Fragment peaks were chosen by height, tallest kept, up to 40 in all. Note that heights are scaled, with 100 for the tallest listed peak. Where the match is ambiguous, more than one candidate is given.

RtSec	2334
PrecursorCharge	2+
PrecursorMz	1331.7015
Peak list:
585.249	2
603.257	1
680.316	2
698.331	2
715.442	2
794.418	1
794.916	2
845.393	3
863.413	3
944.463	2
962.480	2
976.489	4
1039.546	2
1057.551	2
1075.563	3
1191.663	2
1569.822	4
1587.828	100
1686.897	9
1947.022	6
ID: LDDGTTLFLVPPSDFLTDVLQVTR
Certainty: 90%
Chemical formula: C121H192N28O39 | Mass error: -0.6 ppm | Share of listed intensity explained: 95% | Bond coverage: 7 of 23
Interpreted peaks: b6-H2O at 585.25, b6 at 603.26, b7-H2O at 698.33, y6 at 715.44, y14^2 at 794.42, y14^2 M+1 at 794.92, b8-H2O at 845.39, b8 at 863.41, b9 at 976.49, b10-H2O at 1057.55, b10 at 1075.56, y10 at 1191.66, y14-H2O at 1569.82, y14 at 1587.83, y15 at 1686.90, y17 at 1947.02

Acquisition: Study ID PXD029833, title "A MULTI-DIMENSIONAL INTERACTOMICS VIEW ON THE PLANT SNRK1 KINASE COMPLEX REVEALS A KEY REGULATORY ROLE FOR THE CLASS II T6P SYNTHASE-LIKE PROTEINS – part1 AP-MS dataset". The specimen is from Arabidopsis thaliana. The peptides come from proteins digested with trypsin.